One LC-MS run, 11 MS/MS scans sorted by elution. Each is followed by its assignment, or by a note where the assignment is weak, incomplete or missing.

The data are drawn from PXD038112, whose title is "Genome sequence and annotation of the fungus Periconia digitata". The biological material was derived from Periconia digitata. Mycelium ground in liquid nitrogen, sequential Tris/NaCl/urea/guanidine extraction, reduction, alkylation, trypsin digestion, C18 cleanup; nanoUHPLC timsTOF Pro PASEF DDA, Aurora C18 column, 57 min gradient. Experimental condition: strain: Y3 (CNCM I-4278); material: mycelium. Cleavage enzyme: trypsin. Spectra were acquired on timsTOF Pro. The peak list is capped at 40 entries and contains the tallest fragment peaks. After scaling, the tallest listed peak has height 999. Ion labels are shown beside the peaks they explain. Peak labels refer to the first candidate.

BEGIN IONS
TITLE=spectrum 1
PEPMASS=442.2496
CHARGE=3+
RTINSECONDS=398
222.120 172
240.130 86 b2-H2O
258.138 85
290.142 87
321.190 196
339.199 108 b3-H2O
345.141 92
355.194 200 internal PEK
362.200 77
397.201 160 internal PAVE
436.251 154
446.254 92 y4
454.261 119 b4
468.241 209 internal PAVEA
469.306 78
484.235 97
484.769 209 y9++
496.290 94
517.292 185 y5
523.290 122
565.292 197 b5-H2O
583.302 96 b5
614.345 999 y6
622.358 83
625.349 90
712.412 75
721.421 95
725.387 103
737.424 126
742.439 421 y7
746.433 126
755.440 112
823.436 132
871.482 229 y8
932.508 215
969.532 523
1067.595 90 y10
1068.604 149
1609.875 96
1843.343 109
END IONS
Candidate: EKVPEKPAVEAK (near certain)
Matched intensity: 51%; Backbone bonds with an ion: 7 of 11; Protein match: Uncharacterized protein (PDIGIT_LOCUS9159, A0A9W4UI10); Residues: 249-260

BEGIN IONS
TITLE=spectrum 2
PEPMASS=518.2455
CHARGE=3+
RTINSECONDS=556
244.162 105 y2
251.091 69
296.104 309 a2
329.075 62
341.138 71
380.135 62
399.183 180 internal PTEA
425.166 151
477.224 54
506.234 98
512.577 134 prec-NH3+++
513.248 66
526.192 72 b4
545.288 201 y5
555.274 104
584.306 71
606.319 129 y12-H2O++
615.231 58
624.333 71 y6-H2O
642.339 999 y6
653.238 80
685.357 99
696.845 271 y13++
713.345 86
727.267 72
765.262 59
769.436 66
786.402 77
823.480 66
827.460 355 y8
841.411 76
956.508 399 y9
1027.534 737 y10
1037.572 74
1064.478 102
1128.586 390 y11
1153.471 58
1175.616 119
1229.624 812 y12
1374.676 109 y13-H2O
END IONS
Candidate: C[Carbamidomethyl]YTTAEGKPTEAPK (near certain)
Matched intensity: 74%; Backbone bonds with an ion: 9 of 13; Protein match: Uncharacterized protein (PDIGIT_LOCUS12783, A0A9W4XT26); Residues: 258-271

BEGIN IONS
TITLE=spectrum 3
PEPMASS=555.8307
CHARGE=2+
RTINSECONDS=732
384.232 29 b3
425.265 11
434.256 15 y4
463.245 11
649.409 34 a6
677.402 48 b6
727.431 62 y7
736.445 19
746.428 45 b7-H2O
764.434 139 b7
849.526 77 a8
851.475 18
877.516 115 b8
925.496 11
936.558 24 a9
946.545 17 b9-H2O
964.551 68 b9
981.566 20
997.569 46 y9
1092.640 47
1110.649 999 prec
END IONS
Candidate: INRPPVSLSK (near certain)
Matched intensity: 93%; Backbone bonds with an ion: 6 of 9; Protein match: Large ribosomal subunit protein uL15/eL18 domain-containing protein (PDIGIT_LOCUS7644, A0A9W4UDU9); Residues: 56-65

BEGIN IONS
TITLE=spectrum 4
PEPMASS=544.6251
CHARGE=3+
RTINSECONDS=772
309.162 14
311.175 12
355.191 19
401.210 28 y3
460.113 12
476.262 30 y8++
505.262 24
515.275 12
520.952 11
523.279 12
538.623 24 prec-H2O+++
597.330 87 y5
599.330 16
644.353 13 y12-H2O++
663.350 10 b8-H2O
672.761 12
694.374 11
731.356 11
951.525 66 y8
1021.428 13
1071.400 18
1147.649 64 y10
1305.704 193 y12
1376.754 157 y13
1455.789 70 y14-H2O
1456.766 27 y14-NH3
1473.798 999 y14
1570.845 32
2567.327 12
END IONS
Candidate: ASPAGTPVPEKPVPER (very likely)
Matched intensity: 88%; Backbone bonds with an ion: 7 of 15; Protein match: Uncharacterized protein (PDIGIT_LOCUS6694, A0A9W4UCF4); Residues: 873-888

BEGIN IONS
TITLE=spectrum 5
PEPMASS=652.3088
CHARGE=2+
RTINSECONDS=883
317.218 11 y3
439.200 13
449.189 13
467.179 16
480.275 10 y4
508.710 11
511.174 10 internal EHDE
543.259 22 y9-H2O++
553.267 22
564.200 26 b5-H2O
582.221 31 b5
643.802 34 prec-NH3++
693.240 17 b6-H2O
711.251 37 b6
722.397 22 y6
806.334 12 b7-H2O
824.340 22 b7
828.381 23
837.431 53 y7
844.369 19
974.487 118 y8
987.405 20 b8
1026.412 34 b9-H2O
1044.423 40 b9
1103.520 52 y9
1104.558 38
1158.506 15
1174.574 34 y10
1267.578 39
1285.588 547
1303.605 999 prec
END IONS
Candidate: EAEHDEIYGIK (near certain)
Matched intensity: 68%; Backbone bonds with an ion: 9 of 10; Protein match: Phosphatidylinositol transfer protein SFH5 (PDIGIT_LOCUS13756, A0A9W4UQR0); Residues: 121-131

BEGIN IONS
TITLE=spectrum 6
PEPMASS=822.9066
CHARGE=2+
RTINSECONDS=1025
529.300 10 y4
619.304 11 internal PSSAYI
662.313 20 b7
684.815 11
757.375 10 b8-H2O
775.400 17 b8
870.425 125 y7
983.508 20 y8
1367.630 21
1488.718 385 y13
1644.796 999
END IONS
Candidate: GVPSSAYIPEDERPK (very likely)
Matched intensity: 37%; Backbone bonds with an ion: 4 of 14; Protein match: RNB domain-containing protein (PDIGIT_LOCUS819, A0A9W4U3Q2); Residues: 1199-1213

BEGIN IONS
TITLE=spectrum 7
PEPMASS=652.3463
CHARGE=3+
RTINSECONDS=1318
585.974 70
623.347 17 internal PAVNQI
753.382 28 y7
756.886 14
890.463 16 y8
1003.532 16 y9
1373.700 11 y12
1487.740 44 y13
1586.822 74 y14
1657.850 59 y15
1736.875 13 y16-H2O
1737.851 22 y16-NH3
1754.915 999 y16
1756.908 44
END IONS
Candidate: TVPAVNQIELHPNNPSPK (very likely)
Matched intensity: 91%; Backbone bonds with an ion: 8 of 17; Protein match: NADP-dependent oxidoreductase domain-containing protein (PDIGIT_LOCUS15734, A0A9W4UUD7); Residues: 236-253

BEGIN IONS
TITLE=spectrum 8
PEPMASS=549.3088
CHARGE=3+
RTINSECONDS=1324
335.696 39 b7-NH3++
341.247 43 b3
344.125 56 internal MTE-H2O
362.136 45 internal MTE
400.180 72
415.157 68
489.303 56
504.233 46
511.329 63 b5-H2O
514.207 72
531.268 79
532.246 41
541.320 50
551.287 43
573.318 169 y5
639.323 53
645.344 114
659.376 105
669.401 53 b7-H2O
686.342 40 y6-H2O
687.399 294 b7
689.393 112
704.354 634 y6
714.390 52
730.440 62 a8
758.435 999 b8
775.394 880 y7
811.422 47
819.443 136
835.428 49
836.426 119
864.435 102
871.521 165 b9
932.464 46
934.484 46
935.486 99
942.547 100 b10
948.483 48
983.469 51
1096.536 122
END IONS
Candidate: KVITSTGAIAMTEVPK (very likely)
Matched intensity: 67%; Backbone bonds with an ion: 6 of 15; Protein match: Dihydrolipoyl dehydrogenase (PDIGIT_LOCUS8031, A0A9W4XRK9); Residues: 202-217

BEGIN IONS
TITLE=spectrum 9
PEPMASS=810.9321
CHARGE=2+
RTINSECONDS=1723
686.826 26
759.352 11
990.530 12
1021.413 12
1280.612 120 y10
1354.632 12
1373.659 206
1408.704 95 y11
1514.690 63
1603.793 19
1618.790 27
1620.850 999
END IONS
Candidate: VLKPNEFQEFELK (toss-up)

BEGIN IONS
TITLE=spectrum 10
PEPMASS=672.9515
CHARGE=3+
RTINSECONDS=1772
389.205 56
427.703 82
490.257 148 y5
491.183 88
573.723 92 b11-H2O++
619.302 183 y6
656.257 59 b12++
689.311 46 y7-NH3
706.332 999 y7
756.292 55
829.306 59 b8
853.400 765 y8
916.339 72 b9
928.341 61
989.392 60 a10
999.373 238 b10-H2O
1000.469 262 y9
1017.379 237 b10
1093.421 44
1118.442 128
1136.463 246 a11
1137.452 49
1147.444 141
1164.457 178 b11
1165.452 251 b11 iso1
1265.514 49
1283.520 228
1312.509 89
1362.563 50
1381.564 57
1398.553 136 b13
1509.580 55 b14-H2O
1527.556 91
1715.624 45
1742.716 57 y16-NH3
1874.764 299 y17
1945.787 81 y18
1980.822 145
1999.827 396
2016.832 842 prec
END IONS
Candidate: AADDDHGFSTFFSETGQGK (near certain)
Matched intensity: 74%; Backbone bonds with an ion: 9 of 18; Protein match: Tubulin alpha chain (PDIGIT_LOCUS4199, A0A9W4XSH8); Residues: 140-158

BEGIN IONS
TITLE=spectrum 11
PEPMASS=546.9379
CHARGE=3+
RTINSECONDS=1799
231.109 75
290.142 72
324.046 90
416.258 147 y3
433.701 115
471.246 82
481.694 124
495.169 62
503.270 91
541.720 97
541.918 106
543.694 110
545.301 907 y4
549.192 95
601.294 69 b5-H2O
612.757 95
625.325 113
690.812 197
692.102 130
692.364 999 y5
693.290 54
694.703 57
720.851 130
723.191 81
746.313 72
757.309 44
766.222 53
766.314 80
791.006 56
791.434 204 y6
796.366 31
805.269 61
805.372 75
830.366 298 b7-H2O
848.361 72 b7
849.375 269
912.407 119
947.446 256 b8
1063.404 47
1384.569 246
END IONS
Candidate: EFDKVNDVFELQR (very likely)
Matched intensity: 49%; Backbone bonds with an ion: 4 of 12; Protein match: Cytochrome c oxidase subunit 6, mitochondrial (PDIGIT_LOCUS3078, A0A9W4U654); Residues: 59-71